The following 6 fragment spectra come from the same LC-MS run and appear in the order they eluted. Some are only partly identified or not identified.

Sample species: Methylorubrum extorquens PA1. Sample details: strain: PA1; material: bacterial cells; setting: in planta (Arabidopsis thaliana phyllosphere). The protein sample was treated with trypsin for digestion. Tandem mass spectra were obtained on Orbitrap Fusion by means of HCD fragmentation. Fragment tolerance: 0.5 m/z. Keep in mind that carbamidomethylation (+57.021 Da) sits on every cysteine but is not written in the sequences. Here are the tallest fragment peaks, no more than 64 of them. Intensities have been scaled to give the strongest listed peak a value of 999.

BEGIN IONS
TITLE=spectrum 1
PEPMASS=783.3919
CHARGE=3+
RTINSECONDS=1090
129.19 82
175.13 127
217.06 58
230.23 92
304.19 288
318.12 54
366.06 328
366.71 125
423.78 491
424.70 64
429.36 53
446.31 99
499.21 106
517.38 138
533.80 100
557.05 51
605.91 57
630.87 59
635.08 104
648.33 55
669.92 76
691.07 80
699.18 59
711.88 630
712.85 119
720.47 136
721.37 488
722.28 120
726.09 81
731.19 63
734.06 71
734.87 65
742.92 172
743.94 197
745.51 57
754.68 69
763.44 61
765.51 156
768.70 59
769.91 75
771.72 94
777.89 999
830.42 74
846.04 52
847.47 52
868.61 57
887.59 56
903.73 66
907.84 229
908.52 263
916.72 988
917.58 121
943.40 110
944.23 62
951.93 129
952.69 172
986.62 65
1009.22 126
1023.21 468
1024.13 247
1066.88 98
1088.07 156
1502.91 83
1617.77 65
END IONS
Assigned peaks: no ion series assigned
Plausible peptides: not identified
Measured neutral mass: 2347.154 Da

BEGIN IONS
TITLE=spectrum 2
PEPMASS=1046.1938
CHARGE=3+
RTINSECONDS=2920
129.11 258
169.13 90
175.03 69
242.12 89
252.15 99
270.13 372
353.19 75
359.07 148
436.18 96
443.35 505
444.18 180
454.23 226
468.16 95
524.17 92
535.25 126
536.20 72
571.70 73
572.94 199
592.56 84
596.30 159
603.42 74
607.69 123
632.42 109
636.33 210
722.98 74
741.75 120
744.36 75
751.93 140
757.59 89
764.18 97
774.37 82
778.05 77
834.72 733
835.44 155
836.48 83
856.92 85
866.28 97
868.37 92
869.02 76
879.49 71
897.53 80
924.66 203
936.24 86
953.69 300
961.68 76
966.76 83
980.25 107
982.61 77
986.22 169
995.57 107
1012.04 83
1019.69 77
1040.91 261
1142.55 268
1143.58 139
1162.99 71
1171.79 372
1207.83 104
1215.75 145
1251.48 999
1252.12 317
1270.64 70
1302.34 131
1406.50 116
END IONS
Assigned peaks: no ion series assigned
Plausible peptides: unassigned
Measured neutral mass: 3135.560 Da

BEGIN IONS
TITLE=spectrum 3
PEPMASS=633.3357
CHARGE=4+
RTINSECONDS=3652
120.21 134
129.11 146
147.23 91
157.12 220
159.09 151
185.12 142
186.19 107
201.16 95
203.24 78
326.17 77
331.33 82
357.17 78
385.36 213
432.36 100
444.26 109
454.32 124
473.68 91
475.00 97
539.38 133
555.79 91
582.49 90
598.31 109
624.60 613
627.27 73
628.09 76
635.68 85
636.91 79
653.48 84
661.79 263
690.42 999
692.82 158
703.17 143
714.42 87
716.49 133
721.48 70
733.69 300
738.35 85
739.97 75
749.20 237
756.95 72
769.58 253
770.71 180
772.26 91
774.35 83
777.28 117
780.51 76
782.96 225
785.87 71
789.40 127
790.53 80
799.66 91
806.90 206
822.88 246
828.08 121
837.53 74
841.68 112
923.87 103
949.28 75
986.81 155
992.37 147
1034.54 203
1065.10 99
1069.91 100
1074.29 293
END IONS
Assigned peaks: no ion series assigned
Plausible peptides: unassigned
Measured neutral mass: 2529.314 Da

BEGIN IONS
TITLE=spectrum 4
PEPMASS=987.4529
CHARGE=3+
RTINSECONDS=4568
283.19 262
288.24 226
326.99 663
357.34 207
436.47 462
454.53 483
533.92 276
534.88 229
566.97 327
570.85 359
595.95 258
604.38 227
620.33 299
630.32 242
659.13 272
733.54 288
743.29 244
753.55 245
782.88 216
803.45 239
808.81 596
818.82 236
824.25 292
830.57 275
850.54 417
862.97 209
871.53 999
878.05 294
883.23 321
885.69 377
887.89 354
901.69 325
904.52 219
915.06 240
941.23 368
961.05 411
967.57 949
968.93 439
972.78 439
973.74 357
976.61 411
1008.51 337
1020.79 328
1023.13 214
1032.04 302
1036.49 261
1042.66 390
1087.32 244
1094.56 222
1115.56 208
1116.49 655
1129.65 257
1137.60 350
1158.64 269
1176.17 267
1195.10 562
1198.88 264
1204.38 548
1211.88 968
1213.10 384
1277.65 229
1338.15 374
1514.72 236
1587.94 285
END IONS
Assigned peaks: no ion series assigned
Plausible peptides: no peptide assigned
Measured neutral mass: 2959.337 Da

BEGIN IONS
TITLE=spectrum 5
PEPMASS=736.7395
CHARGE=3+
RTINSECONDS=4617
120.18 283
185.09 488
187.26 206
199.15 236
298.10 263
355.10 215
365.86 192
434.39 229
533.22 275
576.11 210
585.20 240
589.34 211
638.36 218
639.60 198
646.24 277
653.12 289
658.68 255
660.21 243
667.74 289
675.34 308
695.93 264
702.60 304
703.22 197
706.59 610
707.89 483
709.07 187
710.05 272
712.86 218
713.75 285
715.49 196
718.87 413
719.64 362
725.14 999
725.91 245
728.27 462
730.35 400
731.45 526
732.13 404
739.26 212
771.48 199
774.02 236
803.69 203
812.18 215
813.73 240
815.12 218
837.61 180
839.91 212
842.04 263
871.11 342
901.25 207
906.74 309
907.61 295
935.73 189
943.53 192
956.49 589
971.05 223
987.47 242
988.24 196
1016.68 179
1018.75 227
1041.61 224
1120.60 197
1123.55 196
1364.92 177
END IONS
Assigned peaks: 585.20 is y5; 956.49 is y9; 871.11 is y15^2; 906.74 is y16^2; 185.09 is b2; 298.10 is b3; 712.86 is b13^2; 638.36 is y6-H2O; 675.34 is y18^3 or b12-H2O^2
Plausible peptides:
* ALLVALEEWVKDGKAPPESR (60%)
Measured neutral mass: 2207.197 Da

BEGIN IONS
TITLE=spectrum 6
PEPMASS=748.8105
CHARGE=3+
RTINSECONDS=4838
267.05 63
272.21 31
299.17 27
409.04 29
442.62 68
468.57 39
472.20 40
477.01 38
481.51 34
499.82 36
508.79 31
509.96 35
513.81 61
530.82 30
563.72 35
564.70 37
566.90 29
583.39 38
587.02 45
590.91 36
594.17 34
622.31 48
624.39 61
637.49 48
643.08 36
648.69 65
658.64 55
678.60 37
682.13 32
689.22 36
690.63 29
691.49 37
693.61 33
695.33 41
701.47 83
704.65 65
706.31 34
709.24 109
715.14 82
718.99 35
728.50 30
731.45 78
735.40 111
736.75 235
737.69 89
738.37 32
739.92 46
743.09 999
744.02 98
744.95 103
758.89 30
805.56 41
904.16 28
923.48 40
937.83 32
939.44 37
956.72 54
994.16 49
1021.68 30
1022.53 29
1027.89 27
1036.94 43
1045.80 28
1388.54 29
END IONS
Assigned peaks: no ion series assigned
Plausible peptides: no confident match
Measured neutral mass: 2243.410 Da